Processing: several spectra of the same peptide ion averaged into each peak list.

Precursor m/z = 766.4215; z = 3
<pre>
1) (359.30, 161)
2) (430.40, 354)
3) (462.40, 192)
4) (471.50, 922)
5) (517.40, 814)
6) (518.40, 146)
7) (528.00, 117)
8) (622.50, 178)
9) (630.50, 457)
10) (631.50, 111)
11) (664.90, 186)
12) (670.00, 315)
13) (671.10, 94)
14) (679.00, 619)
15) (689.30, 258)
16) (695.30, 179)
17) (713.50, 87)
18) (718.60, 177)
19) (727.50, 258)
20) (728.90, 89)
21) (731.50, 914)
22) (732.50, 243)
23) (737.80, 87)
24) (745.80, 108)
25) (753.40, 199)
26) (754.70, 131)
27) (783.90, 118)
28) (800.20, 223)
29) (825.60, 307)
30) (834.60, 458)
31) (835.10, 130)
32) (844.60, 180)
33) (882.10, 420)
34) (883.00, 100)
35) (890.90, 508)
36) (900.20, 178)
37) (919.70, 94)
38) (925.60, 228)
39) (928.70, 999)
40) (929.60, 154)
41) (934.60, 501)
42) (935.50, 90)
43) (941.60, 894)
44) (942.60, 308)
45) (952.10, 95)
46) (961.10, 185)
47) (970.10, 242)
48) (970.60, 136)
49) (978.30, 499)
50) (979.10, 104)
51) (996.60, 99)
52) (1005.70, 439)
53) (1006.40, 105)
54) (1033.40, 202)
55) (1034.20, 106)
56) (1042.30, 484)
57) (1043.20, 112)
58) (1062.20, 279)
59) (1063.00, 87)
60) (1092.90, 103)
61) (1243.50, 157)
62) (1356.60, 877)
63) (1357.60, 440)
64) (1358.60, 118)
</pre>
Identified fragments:
m/z 359.30: y3
m/z 430.40: y4
m/z 471.50: y9²⁺
m/z 517.40: y5
m/z 518.40: y5 isotope
m/z 528.00: y10²⁺
m/z 622.50: b11²⁺
m/z 630.50: y6
m/z 631.50: y6 isotope
m/z 670.00: b12-H2O²⁺
m/z 679.00: b12²⁺
m/z 695.30: y19³⁺
m/z 713.50: y7-H2O
m/z 718.60: y13²⁺ or b13-H2O²⁺
m/z 727.50: b13²⁺
m/z 728.90: y20³⁺
m/z 731.50: y7
m/z 732.50: y7 isotope
m/z 783.90: b14²⁺
m/z 800.20: y14²⁺
m/z 825.60: b15-H2O²⁺
m/z 834.60: b15²⁺
m/z 844.60: y8
m/z 882.10: b16-H2O²⁺
m/z 890.90: b16²⁺
m/z 900.20: y16²⁺
m/z 919.70: y17-H2O²⁺
m/z 925.60: b17-H2O²⁺
m/z 928.70: y17²⁺
m/z 934.60: b17²⁺
m/z 941.60: y9
m/z 942.60: y9 isotope
m/z 961.10: b18-H2O²⁺
m/z 970.10: b18²⁺
m/z 978.30: y18²⁺
m/z 996.60: b19-H2O²⁺
m/z 1005.70: b19²⁺
m/z 1042.30: y19²⁺
m/z 1062.20: b20²⁺
m/z 1092.90: y20²⁺
m/z 1356.60: b12
m/z 1357.60: b12 isotope
Best match: ITQVGSLYHEDLPITLSAALR 0.99
Formula: C103H169N27O32 | Calculated monoisotopic mass: 2296.2427 Da | Protein match: Protein TENP (TENP, O42273) | Protein positions: 281-301 | Taxon: Gallus gallus | Order not shown by the fragments: S6-L7, Y8-D11

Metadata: This sample is of Gallus gallus origin. The method of fragmentation was CID. MS2 resolution: low (0.5 m/z tolerance).